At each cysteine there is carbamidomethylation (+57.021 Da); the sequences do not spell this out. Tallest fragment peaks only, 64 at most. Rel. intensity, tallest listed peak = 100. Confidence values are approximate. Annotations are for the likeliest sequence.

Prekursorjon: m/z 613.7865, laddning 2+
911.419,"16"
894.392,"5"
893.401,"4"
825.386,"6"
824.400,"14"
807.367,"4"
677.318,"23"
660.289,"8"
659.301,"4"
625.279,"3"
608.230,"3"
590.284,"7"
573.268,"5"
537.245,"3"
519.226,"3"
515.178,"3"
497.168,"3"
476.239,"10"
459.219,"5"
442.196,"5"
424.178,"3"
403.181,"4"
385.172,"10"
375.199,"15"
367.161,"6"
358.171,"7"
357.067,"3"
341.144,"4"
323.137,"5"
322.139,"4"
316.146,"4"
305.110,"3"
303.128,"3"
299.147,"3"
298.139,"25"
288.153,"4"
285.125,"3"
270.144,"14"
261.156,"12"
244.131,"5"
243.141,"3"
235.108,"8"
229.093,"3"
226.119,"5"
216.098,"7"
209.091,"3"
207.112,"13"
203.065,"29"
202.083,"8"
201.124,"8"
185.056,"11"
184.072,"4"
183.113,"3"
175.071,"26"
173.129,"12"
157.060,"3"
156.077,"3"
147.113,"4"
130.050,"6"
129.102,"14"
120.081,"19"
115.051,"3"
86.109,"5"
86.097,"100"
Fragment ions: 86.097 is immonium L/I | 203.065 is b2 | 175.071 is a2 | 298.139 is b3-H2O | 677.318 is y6 | 120.081 is immonium F | 911.419 is y8 | 375.199 is y3 | 129.102 is y1-H2O | 824.400 is y7 | 207.112 is SF-CO internal | 261.156 is y2 | 173.129 is SL-CO internal | 185.056 is b2-H2O | 476.239 is y4 | 385.172 is b4-H2O | 202.083 is SN internal | 201.124 is SL internal | 660.289 is y6-NH3 | 235.108 is SF internal | 590.284 is y5 | 216.098 is NT internal | 358.171 is y3-NH3 | 894.392 is y8-NH3 | 244.131 is y2-NH3 | 573.268 is y5-NH3 | 459.219 is y4-NH3 | 184.072 is SN-H2O internal | 403.181 is b4 | 316.146 is b3 | 147.113 is y1 | 807.367 is y7-NH3 | 322.139 is SFS internal | 893.401 is y8-H2O | 659.301 is y6-H2O | 288.153 is a3 | 229.093 is NN internal | 303.128 is SNT internal | 183.113 is SL-H2O internal
Sequence: DSLSFSNTNNK
Chance of being right: 99%
Modifications: none; Chemical formula: C50H79N15O21; Calculated monoisotopic mass: 1225.5575 Da; Precursor mass error: +0.8 ppm; Bond coverage: 9 of 10; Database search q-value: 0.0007; From protein: Complement C1q subcomponent subunit A (C1qa, P98086); Residues: 185-195; Species: Mus musculus; Measured neutral mass: 1225.558 Da; Order not shown by the fragments: D1-S2

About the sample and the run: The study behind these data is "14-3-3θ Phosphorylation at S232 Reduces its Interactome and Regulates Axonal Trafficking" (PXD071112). Organism(s): Mus musculus. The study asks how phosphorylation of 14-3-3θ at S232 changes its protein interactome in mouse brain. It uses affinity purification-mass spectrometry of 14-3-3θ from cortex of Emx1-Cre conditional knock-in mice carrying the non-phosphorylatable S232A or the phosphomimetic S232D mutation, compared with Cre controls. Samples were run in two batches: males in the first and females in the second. Sample details: material: cerebral cortex; genotype: Cre control; sex: male; time: 3 months of age; extract: anti-14-3-3θ immunoprecipitation. The peptides result from digestion with trypsin. Mass spectrometer: LTQ Orbitrap Velos. Fragmentation method: HCD.